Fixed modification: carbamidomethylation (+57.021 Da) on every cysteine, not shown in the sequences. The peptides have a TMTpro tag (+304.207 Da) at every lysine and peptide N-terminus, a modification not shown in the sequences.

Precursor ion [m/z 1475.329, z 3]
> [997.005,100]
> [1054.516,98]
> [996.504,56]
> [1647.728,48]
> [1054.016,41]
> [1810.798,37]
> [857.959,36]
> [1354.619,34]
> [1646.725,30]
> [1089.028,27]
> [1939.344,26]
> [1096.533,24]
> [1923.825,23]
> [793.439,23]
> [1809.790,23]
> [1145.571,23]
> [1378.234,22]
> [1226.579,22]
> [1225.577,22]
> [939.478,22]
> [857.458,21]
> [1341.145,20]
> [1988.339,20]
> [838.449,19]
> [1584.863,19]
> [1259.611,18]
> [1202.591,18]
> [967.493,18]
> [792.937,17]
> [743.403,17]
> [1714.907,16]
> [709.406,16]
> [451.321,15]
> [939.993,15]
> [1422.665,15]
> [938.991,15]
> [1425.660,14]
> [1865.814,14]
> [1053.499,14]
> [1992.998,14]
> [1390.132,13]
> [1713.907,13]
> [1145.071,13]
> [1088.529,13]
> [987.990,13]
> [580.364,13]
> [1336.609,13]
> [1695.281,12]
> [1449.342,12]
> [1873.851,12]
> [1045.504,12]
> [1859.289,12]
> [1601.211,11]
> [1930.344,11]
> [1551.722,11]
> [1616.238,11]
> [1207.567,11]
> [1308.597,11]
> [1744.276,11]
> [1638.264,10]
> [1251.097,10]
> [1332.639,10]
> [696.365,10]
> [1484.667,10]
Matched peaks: y1 +K at 451.321 | y2 +E at 580.364 | y3 +E at 709.406 | y4 +E at 838.449 | y5 +E at 967.493 | y6 +E at 1096.533 | y7 +E at 1225.577 | y8 +E at 1354.619 | y10 +YE at 1646.725 | y11 +Y at 1809.790 | y12 +N at 1923.825 | b3 +NYN at 696.365 | b6 +NEN at 1053.499 | b7++ +K at 743.403 | b8 +V at 1584.863 | b8++ at 792.937 | b9 +E at 1713.907 | b9++ at 857.458 | b10++ +Y at 938.991 | b11++ +D at 996.504 | b12++ +D at 1054.016 | y7-H2O at 1207.567 | y8-H2O at 1336.609 | b11-NH3++ at 987.990 | b12-NH3++ at 1045.504 | b13-H3PO4++ at 1088.529 | b14-H3PO4++ at 1145.071 | b8++ isotope at 793.439 | b9++ isotope at 857.959 | b11++ isotope at 997.005 | b12++ isotope at 1054.516 | b13-H3PO4++ isotope at 1089.028 | b14-H3PO4++ isotope at 1145.571 | y7 isotope at 1226.579 | y10 isotope at 1647.728 | b9 isotope at 1714.907 | y11 isotope at 1810.798
Peptide call: NYNNENKVEYDDS[+79.9663]LNNYYEEEEEEEEK 98%
Modified residues: phosphorylation on S13; Backbone bonds with an ion: 19 of 26; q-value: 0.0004; Source protein: Uncharacterized protein (PF3D7_0813100, Q8IAW6); Position in protein: 151-177; Organism: Plasmodium falciparum; Observed mass: 4422.965 Da; Residues whose order the peaks leave open: N1-N3, N4-N6, S13-N15, Y18-E19

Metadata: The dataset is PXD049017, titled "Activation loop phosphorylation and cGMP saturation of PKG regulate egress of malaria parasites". Sample species: Plasmodium falciparum 3D7. Saponin-lysed schizonts, urea extraction, LysC/trypsin digestion, TMTpro 18-plex labelling, SMOAC (TiO2 and Fe-NTA) phosphopeptide enrichment, high-pH reversed-phase fractionation; nanoLC on 50 cm EASY-Spray column, Orbitrap DDA with HCD MS2 and SPS MS3. Recorded for this sample: strain: 3D7; material: schizonts; treatment: compound 2 for 2 h then washout for 15 min; extract: phosphopeptides (SMOAC TiO2 and Fe-NTA), high pH reversed-phase fraction; tmt mix: PKG-GFP control, pkg T695A and pkg T695E lines (rapamycin treated), 3 biological x 2 technical replicates; fraction: 4. Cleavage enzyme: trypsin. MS instrument: Orbitrap Eclipse | fragmentation: CID.